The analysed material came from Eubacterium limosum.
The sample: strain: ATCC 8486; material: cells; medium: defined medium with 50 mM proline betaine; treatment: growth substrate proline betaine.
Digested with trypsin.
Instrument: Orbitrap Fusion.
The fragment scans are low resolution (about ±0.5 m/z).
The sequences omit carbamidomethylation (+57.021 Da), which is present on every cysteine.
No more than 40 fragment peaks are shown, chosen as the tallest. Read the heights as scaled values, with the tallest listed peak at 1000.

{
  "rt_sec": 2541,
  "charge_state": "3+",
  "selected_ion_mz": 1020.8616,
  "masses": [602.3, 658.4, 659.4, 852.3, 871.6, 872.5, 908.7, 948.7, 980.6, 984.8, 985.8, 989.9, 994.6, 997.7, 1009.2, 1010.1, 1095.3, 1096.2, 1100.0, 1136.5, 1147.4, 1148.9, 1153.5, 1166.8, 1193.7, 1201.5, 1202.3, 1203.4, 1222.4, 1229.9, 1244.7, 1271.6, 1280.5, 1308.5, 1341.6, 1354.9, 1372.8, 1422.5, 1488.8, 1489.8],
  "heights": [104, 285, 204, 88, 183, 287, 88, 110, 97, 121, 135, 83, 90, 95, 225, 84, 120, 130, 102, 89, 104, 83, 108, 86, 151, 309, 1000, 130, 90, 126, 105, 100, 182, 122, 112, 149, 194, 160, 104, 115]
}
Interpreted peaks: 872.5 [y8], 985.8 [y9 +L], 852.3 [y15++], 1308.5 [y23++], 1095.3 [b18++], 1201.5 [b20++ +NV], 1341.6 [b11-NH3]
Proposed peptides:
1. QMWENKELVEAVPDYQDLNVSVKVVK - 90%
Precursor error: -0.3 ppm
Cleavages seen: 5 of 25
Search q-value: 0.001
Source protein: UDP-N-acetylglucosamine 2-epimerase (Non-hydrolyzing) (wecB, A0ABT5UNR5)
Position in protein: 333-358
Measured neutral mass: 3059.563 Da
Residues the ladder does not order: Q1-W3, E4-A11, V12-D17, N19-V20, S21-K26